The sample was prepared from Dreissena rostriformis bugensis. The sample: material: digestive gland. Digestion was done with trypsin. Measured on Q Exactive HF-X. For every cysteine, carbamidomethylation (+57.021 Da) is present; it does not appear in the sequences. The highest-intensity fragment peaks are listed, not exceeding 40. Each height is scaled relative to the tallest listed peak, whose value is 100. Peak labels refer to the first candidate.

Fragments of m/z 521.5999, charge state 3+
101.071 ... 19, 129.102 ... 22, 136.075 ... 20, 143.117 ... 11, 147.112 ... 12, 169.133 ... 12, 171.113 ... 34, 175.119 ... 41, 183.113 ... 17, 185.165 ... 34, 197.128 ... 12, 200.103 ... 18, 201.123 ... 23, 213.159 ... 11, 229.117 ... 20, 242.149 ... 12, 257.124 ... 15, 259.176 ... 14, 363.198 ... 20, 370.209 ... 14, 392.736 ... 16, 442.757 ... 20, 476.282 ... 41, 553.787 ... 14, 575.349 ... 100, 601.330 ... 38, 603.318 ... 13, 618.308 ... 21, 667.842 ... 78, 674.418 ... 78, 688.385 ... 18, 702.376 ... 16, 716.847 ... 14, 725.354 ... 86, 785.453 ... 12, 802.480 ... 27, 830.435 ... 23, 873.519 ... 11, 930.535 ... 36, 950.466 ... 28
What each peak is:
y1	175.119
y5	603.318
y8	950.466
y9 2+	553.787
y10 2+	618.308
y11 2+	667.842
y12 2+	725.354
b2	229.117
y12-NH3 2+	716.847
a2	201.123
immonium Y	136.075
Top hit: LDVERPSYSNLNR (99%)
Molecular formula: C66H107N21O23
Calculated monoisotopic mass: 1561.7849 Da
Error: -4.5 ppm
Explained intensity: 33%
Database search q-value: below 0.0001
Protein match: Tubulin alpha chain (DPMN_057971, A0A9D4HCW2)
Observed mass: 1561.778 Da
Probably co-isolated: LGAQVVITSR (2+), giving b2 171.113, b3 242.149, y3 363.198, b4 370.209, y4 476.282, y5 575.349, y6 674.418, y7 802.480, y9 930.535